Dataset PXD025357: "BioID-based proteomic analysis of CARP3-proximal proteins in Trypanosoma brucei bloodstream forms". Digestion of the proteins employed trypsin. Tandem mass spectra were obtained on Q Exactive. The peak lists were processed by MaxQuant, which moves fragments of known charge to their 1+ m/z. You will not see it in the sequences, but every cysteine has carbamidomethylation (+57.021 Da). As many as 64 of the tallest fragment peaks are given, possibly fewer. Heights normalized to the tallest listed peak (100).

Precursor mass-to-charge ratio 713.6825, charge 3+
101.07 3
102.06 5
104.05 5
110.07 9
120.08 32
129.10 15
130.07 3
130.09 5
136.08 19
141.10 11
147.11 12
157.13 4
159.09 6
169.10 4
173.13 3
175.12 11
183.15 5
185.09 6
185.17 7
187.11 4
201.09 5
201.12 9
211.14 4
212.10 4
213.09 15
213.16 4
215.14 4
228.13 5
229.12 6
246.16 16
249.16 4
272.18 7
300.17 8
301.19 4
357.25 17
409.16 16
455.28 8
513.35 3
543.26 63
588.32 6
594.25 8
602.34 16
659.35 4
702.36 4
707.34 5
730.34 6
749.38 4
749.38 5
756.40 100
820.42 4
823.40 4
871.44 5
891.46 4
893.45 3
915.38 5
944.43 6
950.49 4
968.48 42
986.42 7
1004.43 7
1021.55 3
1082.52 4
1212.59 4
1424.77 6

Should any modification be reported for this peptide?
No modifications to list.

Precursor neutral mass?
The calculation (m/z − 1.00728) × 3 returns 2138.026 Da.

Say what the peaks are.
{"y1+ +R": 175.12, "y2+ +A": 246.16, "y5+ +NLD": 588.32, "y6+ +A": 659.35, "y7+ +P": 756.40, "y8+ +D": 871.44, "y9+ +P": 968.48, "y10+ +N": 1082.52, "b2+ +IW": 300.17, "b6+": 730.34, "b8+ +VD": 944.43, "a2+": 272.18, "immonium E": 102.06, "immonium W": 159.09}

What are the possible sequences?
IWTEAEVDINPDPANLDAR [99%]

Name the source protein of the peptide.
Retrotransposon hot spot (RHS) protein, putative retrotransposon hot spot protein 4 (RHS4), putative (TB927.1.120, Q8IFI8), residues 229 to 247.

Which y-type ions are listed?
y1, y2, y5, y6, y7, y8, y9 and y10.

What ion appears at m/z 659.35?
m/z 659.35 is labelled y6+, which refers to the last 6 residues (ANLDAR), charge 1+.

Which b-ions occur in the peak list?
b2, b6 and b8.